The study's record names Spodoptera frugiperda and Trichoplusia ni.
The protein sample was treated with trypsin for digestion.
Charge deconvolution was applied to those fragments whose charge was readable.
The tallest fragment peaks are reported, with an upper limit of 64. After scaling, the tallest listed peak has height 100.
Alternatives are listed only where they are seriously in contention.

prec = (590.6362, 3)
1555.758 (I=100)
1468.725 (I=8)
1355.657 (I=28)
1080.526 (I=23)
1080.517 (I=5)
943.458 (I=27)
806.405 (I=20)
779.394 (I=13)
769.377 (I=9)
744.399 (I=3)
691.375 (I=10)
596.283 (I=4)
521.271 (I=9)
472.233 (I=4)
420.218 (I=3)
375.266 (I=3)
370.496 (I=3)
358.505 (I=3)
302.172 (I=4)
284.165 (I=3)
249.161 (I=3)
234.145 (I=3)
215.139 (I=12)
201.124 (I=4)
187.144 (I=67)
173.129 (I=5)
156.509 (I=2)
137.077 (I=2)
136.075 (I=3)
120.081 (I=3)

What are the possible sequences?
TLSLFQHHDGITGTSR [99%]

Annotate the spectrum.
y14 at 1555.758, a2 at 187.144, y12 at 1355.657, y9 at 943.458, y8 at 806.405, b2 at 215.139, y7 at 691.375, y14-H2O++ at 769.377, y5 at 521.271, y13 at 1468.725, y10 at 1080.517, int(LS-CO) at 173.129, y9++ at 472.233, int(LS) at 201.124, y11-NH3++ at 596.283, b3 at 302.172, y4 at 420.218, F immonium at 120.081, b3-H2O at 284.165

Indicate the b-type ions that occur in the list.
b2 and b3.

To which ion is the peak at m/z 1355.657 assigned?
For m/z 1355.657, the assignment is y12: the last 12 residues (FQHHDGITGTSR), charge 1+.

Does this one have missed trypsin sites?
It has none.

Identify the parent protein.
Alpha-mannosidase (LOC113499077, A0A7E5W3N8, Trichoplusia ni), residues 561 to 576.